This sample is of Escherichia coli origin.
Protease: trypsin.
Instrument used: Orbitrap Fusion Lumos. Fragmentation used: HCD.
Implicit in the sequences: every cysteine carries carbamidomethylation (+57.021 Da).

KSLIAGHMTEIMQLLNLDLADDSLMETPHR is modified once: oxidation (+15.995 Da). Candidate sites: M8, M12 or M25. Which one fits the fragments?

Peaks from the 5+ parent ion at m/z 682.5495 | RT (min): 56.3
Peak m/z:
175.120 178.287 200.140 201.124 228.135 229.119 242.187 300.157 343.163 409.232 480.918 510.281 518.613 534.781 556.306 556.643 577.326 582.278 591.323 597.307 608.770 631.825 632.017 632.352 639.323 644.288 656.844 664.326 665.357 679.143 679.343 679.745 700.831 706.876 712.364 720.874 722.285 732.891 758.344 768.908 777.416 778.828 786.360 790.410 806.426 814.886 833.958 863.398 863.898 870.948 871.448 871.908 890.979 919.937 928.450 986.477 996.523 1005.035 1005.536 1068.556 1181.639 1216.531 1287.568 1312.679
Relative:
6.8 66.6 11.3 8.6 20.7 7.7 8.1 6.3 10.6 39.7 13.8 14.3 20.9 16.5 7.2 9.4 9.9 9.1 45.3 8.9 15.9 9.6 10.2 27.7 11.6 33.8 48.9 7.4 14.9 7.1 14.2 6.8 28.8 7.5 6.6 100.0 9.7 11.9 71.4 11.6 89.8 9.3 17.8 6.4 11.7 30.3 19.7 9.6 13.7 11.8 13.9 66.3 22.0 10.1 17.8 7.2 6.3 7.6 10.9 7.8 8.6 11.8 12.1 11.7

Modified at M25: KSLIAGHMTEIMQLLNLDLADDSLM(+15.99)ETPHR. b13++ at 720.874, y13++ at 758.344 and b14++ at 777.416 can be explained by M25 but not by M12. Modification at M25 explains b13++ at 720.874, y13++ at 758.344 and b14++ at 777.416; modification at M8 does not.

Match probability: 99%
Fragment matches: y1 = 175.120 | int LN-CO = 200.140 | int SL = 201.124 | int LN = 228.135 | int LD = 229.119 | int DLA = 300.157 | int NLD = 343.163 | y3 = 409.232 | b13+++ = 480.918 | y4 = 510.281 | b14+++ = 518.613 | b10++ = 534.781 | b15+++ = 556.306 | b15+++ isotope = 556.643 | b11++ = 591.323 | y10++ = 608.770 | b17+++ = 632.017 | y5 = 639.323 | y11++ = 644.288 | b12++ = 656.844 | prec-NH3^5 = 679.143 | prec-NH3^5 isotope = 679.343 | y12++ = 700.831 | b13-NH3++ = 712.364 | b13++ = 720.874 | y13++ = 758.344 | b14-NH3++ = 768.908 | b14++ = 777.416 | y6 = 786.360 | y14++ = 814.886 | b15++ = 833.958 | y15-NH3++ = 863.398 | y15-NH3++ isotope = 863.898 | y15++ = 871.908 | b16++ = 890.979 | y16-NH3++ = 919.937 | y16++ = 928.450 | y8 = 986.477 | b18-NH3++ = 996.523 | b18++ = 1005.035 | b18++ isotope = 1005.536 | b10 = 1068.556 | b11 = 1181.639 | y10 = 1216.531 | y11 = 1287.568 | b12 = 1312.679